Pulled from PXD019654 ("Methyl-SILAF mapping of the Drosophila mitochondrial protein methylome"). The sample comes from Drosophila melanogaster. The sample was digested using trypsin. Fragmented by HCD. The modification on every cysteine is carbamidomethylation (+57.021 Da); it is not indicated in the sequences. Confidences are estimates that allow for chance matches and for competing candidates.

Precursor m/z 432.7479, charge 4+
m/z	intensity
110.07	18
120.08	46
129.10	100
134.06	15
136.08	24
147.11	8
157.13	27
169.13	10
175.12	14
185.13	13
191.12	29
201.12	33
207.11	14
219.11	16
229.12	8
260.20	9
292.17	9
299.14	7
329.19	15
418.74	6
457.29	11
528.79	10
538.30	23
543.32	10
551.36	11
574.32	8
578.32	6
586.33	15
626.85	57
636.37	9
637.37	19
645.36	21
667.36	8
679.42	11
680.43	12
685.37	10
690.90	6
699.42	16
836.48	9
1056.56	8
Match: IAYKPVGYHLEKPGR [0.99]
PTMs: none
Calculated mass: 1726.9519 Da
Precursor mass error: +6.1 ppm
Intensity explained: 38%
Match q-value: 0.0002
Protein's organism: Drosophila melanogaster
Ions assigned:
110.07	18	imm H
120.08	46	n/a
129.10	100	n/a
134.06	15	n/a
136.08	24	imm Y
147.11	8	n/a
157.13	27	a2
169.13	10	n/a
175.12	14	y1
185.13	13	b2
191.12	29	n/a
201.12	33	n/a
207.11	14	n/a
219.11	16	n/a
229.12	8	n/a
260.20	9	n/a
292.17	9	n/a
299.14	7	n/a
329.19	15	y3
418.74	6	y7²⁺
457.29	11	y4
528.79	10	y9²⁺
538.30	23	n/a
543.32	10	n/a
551.36	11	n/a
574.32	8	n/a
578.32	6	y10²⁺
586.33	15	y5
626.85	57	y11²⁺
636.37	9	n/a
637.37	19	n/a
645.36	21	n/a
667.36	8	int(PVGYHL)
679.42	11	n/a
680.43	12	n/a
685.37	10	n/a
690.90	6	y12²⁺
699.42	16	y6
836.48	9	y7
1056.56	8	y9